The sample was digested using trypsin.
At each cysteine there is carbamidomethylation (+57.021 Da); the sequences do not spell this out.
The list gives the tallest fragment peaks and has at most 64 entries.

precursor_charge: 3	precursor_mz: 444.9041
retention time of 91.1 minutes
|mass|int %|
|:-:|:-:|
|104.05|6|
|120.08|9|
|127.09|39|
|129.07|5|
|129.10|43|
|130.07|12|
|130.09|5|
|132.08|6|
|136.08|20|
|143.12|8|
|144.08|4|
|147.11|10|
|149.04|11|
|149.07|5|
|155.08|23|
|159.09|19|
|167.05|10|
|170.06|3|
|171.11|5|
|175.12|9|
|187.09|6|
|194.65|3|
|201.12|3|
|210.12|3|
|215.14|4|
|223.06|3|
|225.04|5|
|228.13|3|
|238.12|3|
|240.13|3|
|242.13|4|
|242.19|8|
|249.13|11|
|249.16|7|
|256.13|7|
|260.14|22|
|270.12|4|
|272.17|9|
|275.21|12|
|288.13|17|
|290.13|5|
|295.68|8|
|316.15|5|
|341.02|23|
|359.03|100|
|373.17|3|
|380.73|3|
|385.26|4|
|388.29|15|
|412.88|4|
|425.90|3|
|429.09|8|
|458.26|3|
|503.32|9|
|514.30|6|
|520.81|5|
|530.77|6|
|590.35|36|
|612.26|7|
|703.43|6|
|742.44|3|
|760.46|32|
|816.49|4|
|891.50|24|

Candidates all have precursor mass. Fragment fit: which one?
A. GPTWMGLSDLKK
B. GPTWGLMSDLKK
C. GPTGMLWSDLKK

Answer: A

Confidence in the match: 0.99
What each peak is: y1 = 147.11; y2 = 275.21; y3 = 388.29; y3++ = 194.65; y4 = 503.32; y5 = 590.35; y5++ = 295.68; y6 = 703.43; y7 = 760.46; y7++ = 380.73; y8 = 891.50; y11+++ = 425.90; b2 = 155.08; b3 = 256.13; y1-H2O = 129.10; y1-NH3 = 130.09; y7-H2O = 742.44; y9-NH3++ = 530.77; b3-H2O = 238.12; b6-H2O = 612.26; a2 = 127.09; a3 = 228.13; internal LSD = 316.15; internal GLSD = 373.17; immonium M = 104.05; immonium W = 159.09